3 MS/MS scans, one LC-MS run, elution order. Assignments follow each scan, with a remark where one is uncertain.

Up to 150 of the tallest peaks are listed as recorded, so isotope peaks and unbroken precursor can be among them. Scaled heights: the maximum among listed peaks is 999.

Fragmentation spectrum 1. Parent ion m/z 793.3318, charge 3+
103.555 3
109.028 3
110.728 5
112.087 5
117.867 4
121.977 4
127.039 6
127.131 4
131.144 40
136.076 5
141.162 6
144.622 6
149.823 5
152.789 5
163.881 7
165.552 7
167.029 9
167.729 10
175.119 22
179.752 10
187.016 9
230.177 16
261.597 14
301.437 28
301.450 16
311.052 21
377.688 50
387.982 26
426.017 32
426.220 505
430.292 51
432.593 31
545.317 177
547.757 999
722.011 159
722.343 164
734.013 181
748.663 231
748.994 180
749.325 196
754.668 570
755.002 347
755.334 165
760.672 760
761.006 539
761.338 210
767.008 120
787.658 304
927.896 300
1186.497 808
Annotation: Imm-R-NH3 112.09, reporter 127.13, reporter 131.14, Imm-Y 136.08, y1 175.12, y6^2 377.69, y3 426.22, b3 545.32, y9^2 547.76, precursor-H3PO4^3 760.67, precursor-H3PO4^3 isotope 761.01, precursor-H3PO4^3 2nd isotope 761.34, precursor-NH3^3 787.66, b14-H3PO4^2 927.90, b8-H3PO4 1186.50
Matches:
1. (+229.16)-SLDNNY(+79.97)ST(+79.97)PNERGDHNR 80%
2. (+229.16)-SLDNNY(+79.97)S(+79.97)TPNERGDHNR 5%
Protein: Catenin delta-1 (CTNND1, O60716) | Residues: 899-915 | Neutral mass: 2376.974 Da

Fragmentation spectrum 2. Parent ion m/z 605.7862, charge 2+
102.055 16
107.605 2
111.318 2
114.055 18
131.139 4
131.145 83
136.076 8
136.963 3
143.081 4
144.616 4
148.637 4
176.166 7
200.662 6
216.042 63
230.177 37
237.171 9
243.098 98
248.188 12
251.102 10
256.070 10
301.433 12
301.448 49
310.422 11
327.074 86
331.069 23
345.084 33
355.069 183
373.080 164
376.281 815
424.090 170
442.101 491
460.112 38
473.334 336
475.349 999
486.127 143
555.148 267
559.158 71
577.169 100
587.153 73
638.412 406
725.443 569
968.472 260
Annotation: Imm-E 102.06, b1 114.06, reporter 131.14, reporter 131.15, Imm-Y 136.08, Imm-Y(ph) 216.04, b2 243.10, int(SY) 251.10, int(Y(+79.97)S) 331.07, int(EY(+79.97)-CO) 345.08, int(EY(+79.97)-H2O) 355.07, int(EY(+79.97)) 373.08, y1 376.28, int(EY(+79.97)S-H2O) 442.10, int(EY(+79.97)S) 460.11, y2 475.35, b3 486.13, b4-H2O 555.15, y3 638.41, y4 725.44, y5 968.47
Matches:
1. (+42.01)-AEY(+79.97)SYVK(+229.16) 99%
Protein: Protein FRG1 (FRG1, Q14331) | Residues: 2-8 | Neutral mass: 1209.558 Da

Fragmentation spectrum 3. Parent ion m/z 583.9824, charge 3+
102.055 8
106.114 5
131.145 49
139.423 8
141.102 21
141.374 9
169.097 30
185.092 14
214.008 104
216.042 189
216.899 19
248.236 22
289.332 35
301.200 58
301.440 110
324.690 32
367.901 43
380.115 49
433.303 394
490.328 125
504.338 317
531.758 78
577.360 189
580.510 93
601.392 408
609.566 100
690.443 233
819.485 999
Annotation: Imm-E 102.06, reporter 131.15, int(PA-CO) 141.10, int(PA) 169.10, int(SP) 185.09, Imm-Y(ph) 216.04, y4^2 301.20, y2 433.30, b2 490.33, y3 504.34, b3 577.36, y4 601.39, b4 690.44, b5 819.49
Matches:
1. (+229.16)-FLSLEY(+79.97)SPAGK(+229.16) 75%
2. (+229.16)-FLSLEYS(+79.97)PAGK(+229.16) 25%
Protein: Rho GTPase-activating protein 39 (ARHGAP39, Q9C0H5) | Residues: 382-392 | Neutral mass: 1748.925 Da

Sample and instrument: Biological source: Homo sapiens. Digestion of the proteins employed trypsin. Run on Q Exactive.